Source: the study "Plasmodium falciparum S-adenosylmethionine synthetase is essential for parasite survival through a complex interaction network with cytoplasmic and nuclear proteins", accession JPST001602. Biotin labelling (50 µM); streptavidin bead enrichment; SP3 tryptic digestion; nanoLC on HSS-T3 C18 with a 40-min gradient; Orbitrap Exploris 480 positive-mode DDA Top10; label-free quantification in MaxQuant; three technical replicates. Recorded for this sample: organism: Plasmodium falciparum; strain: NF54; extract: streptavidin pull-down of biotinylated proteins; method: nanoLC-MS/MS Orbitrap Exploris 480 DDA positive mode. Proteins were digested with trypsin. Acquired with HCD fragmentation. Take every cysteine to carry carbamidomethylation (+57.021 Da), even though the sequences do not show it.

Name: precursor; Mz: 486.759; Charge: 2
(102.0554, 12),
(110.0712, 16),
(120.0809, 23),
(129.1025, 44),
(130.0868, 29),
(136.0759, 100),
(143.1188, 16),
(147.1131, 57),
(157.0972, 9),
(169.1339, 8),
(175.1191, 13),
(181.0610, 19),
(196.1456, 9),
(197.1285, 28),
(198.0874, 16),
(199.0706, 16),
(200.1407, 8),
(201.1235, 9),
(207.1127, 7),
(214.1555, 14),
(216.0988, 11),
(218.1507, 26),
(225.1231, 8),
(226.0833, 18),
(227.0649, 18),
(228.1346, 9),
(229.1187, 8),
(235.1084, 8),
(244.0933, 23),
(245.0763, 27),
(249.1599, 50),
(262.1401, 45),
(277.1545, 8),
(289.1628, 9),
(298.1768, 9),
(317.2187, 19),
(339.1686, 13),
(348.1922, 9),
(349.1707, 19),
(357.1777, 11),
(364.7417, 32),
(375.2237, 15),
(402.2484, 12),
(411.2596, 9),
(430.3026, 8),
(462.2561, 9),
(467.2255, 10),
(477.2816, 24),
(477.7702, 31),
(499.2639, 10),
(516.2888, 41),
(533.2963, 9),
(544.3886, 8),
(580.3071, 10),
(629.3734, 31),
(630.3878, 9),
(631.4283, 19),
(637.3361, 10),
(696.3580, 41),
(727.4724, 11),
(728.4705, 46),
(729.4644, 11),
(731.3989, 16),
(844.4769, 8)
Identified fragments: 147.1131 is y1 | 262.1401 is y2 | 349.1707 is y3 | 462.2561 is y4 | 533.2963 is y5 | 696.3580 is y6 | 277.1545 is b2 | 129.1025 is y1-H2O | 130.0868 is y1-NH3 | 249.1599 is a2 | 348.1922 is internal IYA | 136.0759 is imm Y
Candidate: YIYAISDK [very strong, 99%]
Mods: none
Monoisotopic mass: 971.4964 Da
Share of listed intensity explained: 34%
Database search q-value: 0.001
Observed mass: 971.503 Da
Order taken from the database: Y1-I2